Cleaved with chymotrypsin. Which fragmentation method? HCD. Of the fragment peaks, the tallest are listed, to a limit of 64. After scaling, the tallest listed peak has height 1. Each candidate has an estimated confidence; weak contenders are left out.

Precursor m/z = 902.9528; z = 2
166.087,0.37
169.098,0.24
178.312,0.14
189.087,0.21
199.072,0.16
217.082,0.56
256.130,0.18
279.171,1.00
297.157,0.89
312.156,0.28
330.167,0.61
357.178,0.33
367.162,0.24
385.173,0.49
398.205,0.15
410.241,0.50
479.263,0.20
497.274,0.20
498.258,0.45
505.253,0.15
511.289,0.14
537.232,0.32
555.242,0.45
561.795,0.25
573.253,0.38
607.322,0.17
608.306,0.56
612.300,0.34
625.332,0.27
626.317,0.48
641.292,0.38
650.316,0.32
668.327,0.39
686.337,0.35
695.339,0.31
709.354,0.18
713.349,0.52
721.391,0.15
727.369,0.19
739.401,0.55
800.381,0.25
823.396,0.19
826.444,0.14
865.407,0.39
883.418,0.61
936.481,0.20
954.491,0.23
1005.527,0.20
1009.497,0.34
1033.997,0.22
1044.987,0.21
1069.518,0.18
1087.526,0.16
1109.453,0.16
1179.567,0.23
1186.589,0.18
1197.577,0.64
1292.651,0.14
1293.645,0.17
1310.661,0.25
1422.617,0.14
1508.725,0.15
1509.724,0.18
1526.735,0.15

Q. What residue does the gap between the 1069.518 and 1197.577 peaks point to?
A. The interval measures 128.059 and matches glutamine (Q), residue mass 128.059.

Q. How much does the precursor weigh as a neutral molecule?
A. M = (m/z − 1.00728) × 2 = 1803.891 Da.

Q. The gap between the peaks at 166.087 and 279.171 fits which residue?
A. The two peaks differ by 113.084; this matches leucine or isoleucine (L/I), residue mass 113.084.

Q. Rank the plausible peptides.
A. STPASEINTPAQISELF (99%)

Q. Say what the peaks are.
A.
y2	279.171
int PAQ	297.157
b12	1197.577
int SEI	330.167
b9-H2O	883.418
int PAQI	410.241
int PASE	385.173
int PAQISE	626.317
int PASEI	498.258
b6-H2O	555.242
b7-H2O	668.327
b6	573.253
y1	166.087
b7	686.337
int PASEIN	612.300
b4	357.178
int SEI-H2O	312.156
b8	800.381
b13	1310.661
b12-H2O	1179.567
b2	189.087
int PAQIS	497.274
y9	1005.527
b15-NH3	1509.724
int PAS	256.130
b11	1069.518
b13-NH3	1293.645
b15-H2O	1508.725
int TPAQ	398.205
b15	1526.735
b13-H2O	1292.651

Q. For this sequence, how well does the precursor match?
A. Compared with the calculated m/z (902.9518), the error amounts to +1.1 ppm.